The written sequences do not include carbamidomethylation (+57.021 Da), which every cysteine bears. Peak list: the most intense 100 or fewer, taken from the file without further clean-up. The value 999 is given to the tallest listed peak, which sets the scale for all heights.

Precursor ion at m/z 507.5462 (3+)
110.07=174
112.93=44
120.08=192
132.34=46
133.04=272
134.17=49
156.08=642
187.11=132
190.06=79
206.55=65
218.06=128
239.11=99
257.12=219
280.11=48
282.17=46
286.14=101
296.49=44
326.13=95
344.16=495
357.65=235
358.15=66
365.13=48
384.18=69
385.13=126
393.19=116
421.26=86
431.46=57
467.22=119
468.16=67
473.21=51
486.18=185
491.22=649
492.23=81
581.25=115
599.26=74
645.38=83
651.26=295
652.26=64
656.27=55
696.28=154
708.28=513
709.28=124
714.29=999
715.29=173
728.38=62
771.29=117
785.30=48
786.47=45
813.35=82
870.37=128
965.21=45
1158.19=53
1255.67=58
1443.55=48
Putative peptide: SCHTLDVGCFSTH 99%
Molecular formula: C62H93N19O22S2; Monoisotopic mass: 1519.6184 Da; Matched intensity: 78%; Source protein: Mucin-5B (MUC5B, Q9HC84); Organism: Homo sapiens; Measured neutral mass: 1519.617 Da
Explained peaks:
- y1, 156.08
- y2, 257.12
- y3, 344.16
- y4, 491.22
- y5, 651.26
- y5^2, 326.13
- y6, 708.28
- b3, 385.13
- b4, 486.18
- b5, 599.26
- b6, 714.29
- b6^2, 357.65
- b7, 813.35
- y2-18, 239.11
- b5-18, 581.25
- b6-18, 696.28
- internal GC-28, 190.06
- internal GC, 218.06
- internal HTLD, 467.22
- imm H, 110.07
- imm F, 120.08
- imm C(cam), 133.04
- b6^2+i, 358.15
- y4+i, 492.23
- y5+i, 652.26
- y6+i, 709.28
- b6+i, 715.29

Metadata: The sample analysed here came from Homo sapiens. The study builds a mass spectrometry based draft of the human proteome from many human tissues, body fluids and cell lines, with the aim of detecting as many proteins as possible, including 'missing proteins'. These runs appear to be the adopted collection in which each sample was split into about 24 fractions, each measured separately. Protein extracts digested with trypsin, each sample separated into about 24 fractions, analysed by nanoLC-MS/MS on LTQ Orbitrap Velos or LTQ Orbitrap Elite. Peptide fragmentation: HCD.